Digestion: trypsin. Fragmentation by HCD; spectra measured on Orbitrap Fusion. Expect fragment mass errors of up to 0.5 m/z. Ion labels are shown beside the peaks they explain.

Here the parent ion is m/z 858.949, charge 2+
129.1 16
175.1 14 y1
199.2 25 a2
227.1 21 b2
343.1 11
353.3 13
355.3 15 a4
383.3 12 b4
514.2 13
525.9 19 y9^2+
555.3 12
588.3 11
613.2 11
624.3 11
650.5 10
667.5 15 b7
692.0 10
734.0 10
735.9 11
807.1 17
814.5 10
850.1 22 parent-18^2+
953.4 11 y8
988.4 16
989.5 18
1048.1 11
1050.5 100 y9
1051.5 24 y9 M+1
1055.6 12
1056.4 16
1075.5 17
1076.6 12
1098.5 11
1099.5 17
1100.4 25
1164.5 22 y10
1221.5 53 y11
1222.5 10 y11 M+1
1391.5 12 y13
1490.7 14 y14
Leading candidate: LIVGLGNPGAEYEQTR (0.99)
PTMs: none
Calculated mass: 1715.8842 Da
Neutral mass: 1715.883 Da
Order not fixed by the main ion series: G9-T15